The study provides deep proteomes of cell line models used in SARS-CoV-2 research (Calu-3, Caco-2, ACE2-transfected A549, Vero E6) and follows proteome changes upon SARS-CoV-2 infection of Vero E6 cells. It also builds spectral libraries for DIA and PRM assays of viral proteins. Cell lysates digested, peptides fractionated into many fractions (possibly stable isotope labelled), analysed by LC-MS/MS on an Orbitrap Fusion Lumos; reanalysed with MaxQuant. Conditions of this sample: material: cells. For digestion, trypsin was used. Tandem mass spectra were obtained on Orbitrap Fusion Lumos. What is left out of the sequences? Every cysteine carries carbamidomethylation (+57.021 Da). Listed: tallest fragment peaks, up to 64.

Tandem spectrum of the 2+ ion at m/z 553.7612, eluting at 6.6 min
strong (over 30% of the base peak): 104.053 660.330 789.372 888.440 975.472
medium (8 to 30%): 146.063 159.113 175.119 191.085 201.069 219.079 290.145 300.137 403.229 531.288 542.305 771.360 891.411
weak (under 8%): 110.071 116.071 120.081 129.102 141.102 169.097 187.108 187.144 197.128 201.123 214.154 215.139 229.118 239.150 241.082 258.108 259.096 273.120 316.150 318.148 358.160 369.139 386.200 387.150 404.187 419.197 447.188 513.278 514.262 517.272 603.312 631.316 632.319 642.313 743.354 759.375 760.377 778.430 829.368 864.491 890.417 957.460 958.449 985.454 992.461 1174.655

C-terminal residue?
R, that is, arginine.

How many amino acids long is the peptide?
It has 9 residues.

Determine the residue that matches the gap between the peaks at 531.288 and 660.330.
The spacing comes out at 129.042. That corresponds to glutamate (E), residue mass 129.043.

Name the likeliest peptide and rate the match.
MSVEEQIDR, near certain

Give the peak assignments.
104.053 → imm. M
159.113 → internal SV-CO
169.097 → internal SV-H2O
175.119 → y(1)+
187.108 → internal SV
191.085 → a(2)+
201.069 → b(2)-H2O+
201.123 → internal VE-CO
219.079 → b(2)+
229.118 → internal VE
258.108 → internal EQ
273.120 → y(2)-NH3+
290.145 → y(2)+
300.137 → b(3)-H2O+
316.150 → internal SVE
318.148 → b(3)+
358.160 → internal VEE
369.139 → internal EEQ-H2O
386.200 → y(3)-NH3+
387.150 → internal EEQ
403.229 → y(3)+
419.197 → a(4)+
447.188 → b(4)+
513.278 → y(4)-H2O+
514.262 → y(4)-NH3+
531.288 → y(4)+
642.313 → y(5)-H2O+
660.330 → y(5)+
771.360 → y(6)-H2O+
789.372 → y(6)+
888.440 → y(7)+
957.460 → y(8)-H2O+
958.449 → y(8)-NH3+
975.472 → y(8)+

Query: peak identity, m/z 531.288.
Peak m/z 531.288 -> y(4)+: the last 4 residues (QIDR), charge 1+.

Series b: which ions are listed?
b2, b3 and b4.

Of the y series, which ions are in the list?
y1, y2, y3, y4, y5, y6, y7 and y8.

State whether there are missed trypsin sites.
Missed cleavages: none.